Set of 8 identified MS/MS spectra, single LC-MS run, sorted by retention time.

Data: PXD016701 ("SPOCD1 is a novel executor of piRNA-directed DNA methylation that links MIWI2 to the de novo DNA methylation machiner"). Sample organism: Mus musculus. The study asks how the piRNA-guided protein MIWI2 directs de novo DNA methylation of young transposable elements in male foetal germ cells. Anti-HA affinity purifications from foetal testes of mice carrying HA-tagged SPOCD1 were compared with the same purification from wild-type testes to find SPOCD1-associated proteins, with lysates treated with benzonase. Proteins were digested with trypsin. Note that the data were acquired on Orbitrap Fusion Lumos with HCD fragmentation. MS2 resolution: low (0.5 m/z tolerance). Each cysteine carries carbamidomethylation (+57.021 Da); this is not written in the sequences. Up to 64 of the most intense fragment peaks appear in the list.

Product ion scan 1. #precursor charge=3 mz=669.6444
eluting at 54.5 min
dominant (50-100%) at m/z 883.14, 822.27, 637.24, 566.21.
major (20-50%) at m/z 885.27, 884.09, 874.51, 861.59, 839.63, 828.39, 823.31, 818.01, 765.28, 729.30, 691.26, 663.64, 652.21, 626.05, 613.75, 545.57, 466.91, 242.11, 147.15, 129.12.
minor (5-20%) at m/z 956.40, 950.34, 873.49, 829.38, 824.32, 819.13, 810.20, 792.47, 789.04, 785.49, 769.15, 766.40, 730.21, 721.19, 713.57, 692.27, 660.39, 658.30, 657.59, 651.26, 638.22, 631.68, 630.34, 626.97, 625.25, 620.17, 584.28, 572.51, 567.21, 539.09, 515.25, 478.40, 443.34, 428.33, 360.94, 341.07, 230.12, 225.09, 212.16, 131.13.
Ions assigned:
b9 2+	443.34
b5	515.25
y5	566.21
y5 isotope	567.21
b12-H2O 2+	584.28
y6-NH3	620.17
y6	637.24
y6 isotope	638.22
prec-H2O 3+	663.64
b7	729.30
b7 isotope	730.21
y7	765.28
y8	822.27
y8 isotope	823.31
b8	828.39
b8 isotope	829.38
b18 2+	873.49
y9	950.34
b10	956.40
Interpretation: DGN[Deamidated]KVDVVGATQGQAGSCSR, 90%
PTMs: deamidation on N3; Share of listed intensity explained: 35%; Source protein: Eukaryotic translation initiation factor 4B (Eif4b, Q8BGD9); Protein positions: 526-545; Stretches of unproven order: D1-V5, D6-V7, G16-C18, S19-R20

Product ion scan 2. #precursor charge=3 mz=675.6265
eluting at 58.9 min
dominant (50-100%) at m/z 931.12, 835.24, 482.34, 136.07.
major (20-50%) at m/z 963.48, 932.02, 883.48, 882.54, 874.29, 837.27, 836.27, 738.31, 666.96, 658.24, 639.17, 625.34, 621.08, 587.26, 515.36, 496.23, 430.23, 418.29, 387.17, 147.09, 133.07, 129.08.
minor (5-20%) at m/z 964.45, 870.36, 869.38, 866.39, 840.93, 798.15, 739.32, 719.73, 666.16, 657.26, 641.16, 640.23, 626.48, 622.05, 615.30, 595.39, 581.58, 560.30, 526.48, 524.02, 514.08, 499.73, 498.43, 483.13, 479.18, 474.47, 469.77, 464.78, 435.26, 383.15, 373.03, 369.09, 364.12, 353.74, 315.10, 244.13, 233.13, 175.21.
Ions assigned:
y1-H2O	129.08
imm. Y	136.07
y1	147.09
a2	233.13
y3	364.12
y7 2+	418.29
b8 2+	435.26
y4	479.18
y8 2+	498.43
b9 2+	515.36
b5	587.26
b10 2+	595.39
y5	639.17
y5 isotope	640.23
y12 2+	719.73
y6	738.31
y6 isotope	739.32
y7	835.24
y7 isotope	836.27
b8	869.38
b8 isotope	870.36
y15 2+	882.54
y16 2+	931.12
Interpretation: YPGRIPGQCCPVCDGCK via the M+1 peak, 99%
PTMs: only the fixed ones; Share of listed intensity explained: 48%; Source protein: Kielin/chordin-like protein (Kcp, Q3U492); Protein positions: 357-373; Stretches of unproven order: G3-I5, P6-Q8, G15-C16

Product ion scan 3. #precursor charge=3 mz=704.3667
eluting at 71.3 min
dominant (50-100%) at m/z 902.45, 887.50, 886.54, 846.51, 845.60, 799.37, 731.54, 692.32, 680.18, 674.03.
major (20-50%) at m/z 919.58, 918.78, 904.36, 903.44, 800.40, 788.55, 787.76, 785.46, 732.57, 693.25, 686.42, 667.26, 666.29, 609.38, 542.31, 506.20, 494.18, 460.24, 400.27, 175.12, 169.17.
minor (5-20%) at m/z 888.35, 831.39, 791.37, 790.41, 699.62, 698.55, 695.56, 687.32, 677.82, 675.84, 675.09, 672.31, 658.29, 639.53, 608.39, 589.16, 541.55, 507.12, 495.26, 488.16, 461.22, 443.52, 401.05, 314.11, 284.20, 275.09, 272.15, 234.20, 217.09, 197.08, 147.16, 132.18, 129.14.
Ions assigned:
y1-H2O	129.14
y1	147.16
y2-NH3	217.09
y2	234.20
y4	460.24
y4 isotope	461.22
y5	589.16
prec-H2O 3+	698.55
y7	799.37
y8	886.54
y8 isotope	887.50
Interpretation: EKLSQVN[Deamidated]GATPVSPIEPESK, 85% / anything else, 15%
PTMs: deamidation on N7; Share of listed intensity explained: 18%; Source protein: Myb-binding protein 1A (Mybbp1a, Q7TPV4); Protein positions: 1268-1287; Stretches of unproven order: E1-V12, P14-I15, P17-E18

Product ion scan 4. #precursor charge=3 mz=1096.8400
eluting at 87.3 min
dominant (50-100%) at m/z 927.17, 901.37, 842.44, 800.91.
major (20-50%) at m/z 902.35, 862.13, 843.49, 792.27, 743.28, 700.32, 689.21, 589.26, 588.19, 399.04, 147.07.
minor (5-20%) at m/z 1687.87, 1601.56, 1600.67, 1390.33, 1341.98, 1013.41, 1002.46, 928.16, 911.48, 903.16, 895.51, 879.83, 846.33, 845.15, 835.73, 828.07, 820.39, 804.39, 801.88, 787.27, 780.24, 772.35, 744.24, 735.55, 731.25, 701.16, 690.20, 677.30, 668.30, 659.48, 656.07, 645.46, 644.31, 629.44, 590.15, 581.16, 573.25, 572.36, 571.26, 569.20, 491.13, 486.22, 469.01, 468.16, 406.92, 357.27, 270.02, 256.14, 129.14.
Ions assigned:
y1-H2O	129.14
y1	147.07
y4	491.13
y5-NH3	571.26
y5	588.19
b6	644.31
y6	689.21
y6 isotope	690.20
b7	743.28
b7 isotope	744.24
y7-NH3	787.27
y15 2+ or b14 2+	800.91
y7	804.39
b8	842.44
b8 isotope	843.49
y8	901.37
y8 isotope	902.35
b9	1002.46
b19-H2O 2+	1013.41
b26-H2O 2+	1390.33
y15 or b14	1600.67
b15 or y16	1687.87
Interpretation: LGSEKEVVCPWDSLSPGDSSQQPDTPNTEK via the M+1 peak, 90%
PTMs: only the fixed ones; Share of listed intensity explained: 49%; Source protein: G-protein coupled receptor 179 (Gpr179, E9PY61); Protein positions: 1722-1751; Stretches of unproven order: L1-E6, P10-Q22, N27-E29

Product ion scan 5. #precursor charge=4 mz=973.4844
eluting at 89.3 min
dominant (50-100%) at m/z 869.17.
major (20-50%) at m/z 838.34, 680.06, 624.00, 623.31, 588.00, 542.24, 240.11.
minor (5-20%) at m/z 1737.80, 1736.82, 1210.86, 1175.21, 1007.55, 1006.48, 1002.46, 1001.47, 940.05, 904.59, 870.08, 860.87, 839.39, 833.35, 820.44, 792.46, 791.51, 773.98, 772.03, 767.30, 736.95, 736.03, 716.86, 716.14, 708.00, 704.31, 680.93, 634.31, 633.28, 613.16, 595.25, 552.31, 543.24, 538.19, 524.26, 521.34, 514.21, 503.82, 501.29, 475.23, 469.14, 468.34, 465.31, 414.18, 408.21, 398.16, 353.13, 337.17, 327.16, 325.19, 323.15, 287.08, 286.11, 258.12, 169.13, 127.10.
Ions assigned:
b2-H2O	258.12
b7 2+	469.14
y10 2+	552.31
y11 2+	588.00
y12 2+	623.31
b11 2+	633.28
y13 2+	680.06
y15 2+	772.03
b8-H2O	1006.48
b15-NH3	1736.82
b15-NH3 isotope	1737.80
Interpretation: KFHYFVDSIAGMDELMEVSFSPLAATGKPLSRCGK via the M+2 peak, 90% / SPAASGAPQAPAPAALLAGSPGGDAAPGPAPASSAPAGGEDAEKK, 5%
Different peptides fit this precursor.
PTMs: only the fixed ones; Share of listed intensity explained: 23%; Source protein: DNA topoisomerase 3-beta-1 (Top3b, Q9Z321); Protein positions: 592-626; Stretches of unproven order: K1-D7, S8-G11, M12-F20, S21-P22, T26-K35

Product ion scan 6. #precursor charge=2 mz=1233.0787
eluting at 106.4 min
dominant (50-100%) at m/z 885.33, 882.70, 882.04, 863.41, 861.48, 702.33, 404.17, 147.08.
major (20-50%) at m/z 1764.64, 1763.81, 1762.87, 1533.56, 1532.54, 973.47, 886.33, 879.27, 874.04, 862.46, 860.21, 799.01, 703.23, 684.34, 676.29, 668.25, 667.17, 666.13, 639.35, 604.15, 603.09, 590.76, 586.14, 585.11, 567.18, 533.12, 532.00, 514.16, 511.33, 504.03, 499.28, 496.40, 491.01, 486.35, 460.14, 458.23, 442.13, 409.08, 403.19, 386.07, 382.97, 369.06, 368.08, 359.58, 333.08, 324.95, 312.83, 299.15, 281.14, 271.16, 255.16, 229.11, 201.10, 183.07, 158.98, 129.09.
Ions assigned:
y1-H2O	129.09
y1	147.08
b4	333.08
b5-H2O or y3-H2O	386.07
y3 or b5	404.17
b6-H2O	514.16
b7-NH3	586.14
b7	603.09
b8-H2O	684.34
b8	702.33
y16 2+	882.04
y8	885.33
y8 isotope	886.33
y16	1762.87
Interpretation: ASSSAQAVPPSSCDFSPGDLVWAK via the M+1 peak, 90%
PTMs: only the fixed ones; Share of listed intensity explained: 30%; Source protein: DNA mismatch repair protein Msh6 (Msh6, P54276); Protein positions: 76-99; Stretches of unproven order: A1-S4, A5-A7, P9-S16, P17-A23

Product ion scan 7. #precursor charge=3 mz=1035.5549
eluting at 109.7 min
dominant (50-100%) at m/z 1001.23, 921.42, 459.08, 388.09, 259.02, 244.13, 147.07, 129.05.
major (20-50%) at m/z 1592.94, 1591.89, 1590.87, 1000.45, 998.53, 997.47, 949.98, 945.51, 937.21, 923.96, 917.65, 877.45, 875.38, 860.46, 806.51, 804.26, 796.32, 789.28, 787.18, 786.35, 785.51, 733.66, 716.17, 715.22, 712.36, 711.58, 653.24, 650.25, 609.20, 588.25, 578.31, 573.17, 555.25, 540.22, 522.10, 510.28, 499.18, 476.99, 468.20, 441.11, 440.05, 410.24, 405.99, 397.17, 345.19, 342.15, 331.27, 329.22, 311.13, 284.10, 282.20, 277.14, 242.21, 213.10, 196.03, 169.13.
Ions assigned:
y1-H2O	129.05
y1	147.07
y2	244.13
b2-H2O	259.02
b2	277.14
y3	345.19
b3-H2O	388.09
b3	405.99
y4-NH3	441.11
b4-H2O	459.08
b4	476.99
y9 2+	499.18
y13 2+	712.36
b6-H2O	715.22
y7	785.51
y15 2+ or b15-H2O 2+	796.32
b7	804.26
y16 2+	860.46
b8	875.38
y9	997.47
y9 isotope	998.53
y19 2+	1000.45
y15	1590.87
Interpretation: EM[Oxidation]EAQQAALDPALKPAPLSQPDLTILTPK via the M+2 peak, 95%
PTMs: oxidation on M2; Share of listed intensity explained: 44%; Source protein: Homeobox protein cut-like 1 (Cux1, P53564); Protein positions: 714-742; Stretches of unproven order: E1-M2, Q5-A7, L9-D10, P11-L13, P15-A16, P17-Q20, P21-D22, L23-L26

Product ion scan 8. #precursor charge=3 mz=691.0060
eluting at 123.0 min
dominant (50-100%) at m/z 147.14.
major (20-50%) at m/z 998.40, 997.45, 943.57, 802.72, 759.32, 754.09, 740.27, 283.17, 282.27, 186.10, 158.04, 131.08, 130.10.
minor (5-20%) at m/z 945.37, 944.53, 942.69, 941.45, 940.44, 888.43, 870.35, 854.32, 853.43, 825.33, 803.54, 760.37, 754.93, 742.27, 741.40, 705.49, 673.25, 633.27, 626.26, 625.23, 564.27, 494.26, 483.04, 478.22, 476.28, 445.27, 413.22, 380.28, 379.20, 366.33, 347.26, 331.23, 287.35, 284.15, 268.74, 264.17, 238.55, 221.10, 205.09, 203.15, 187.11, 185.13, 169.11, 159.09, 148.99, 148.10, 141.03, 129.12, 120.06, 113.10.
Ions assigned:
imm. F	120.06
y1-H2O	129.12
y1-NH3	130.10
y1	147.14
a2	158.04
b2-NH3	169.11
b2	186.10
y3	347.26
b4	380.28
y4-H2O	476.28
y4	494.26
b6	564.27
y5	625.23
y12 2+	705.49
y6	740.27
y6 isotope	741.40
y13 2+	754.09
y14 2+	802.72
y7	853.43
y8	940.44
y8 isotope	941.45
y9	997.45
Interpretation: NAPPSPPPWEGSLDMFSIK via the M+1 peak, 99%
PTMs: none; Share of listed intensity explained: 45%; Source protein: SPOC domain-containing protein 1 (Spocd1, B1ASB6); Protein positions: 680-698; Stretches of unproven order: N1-A2, P8-E10, S17-I18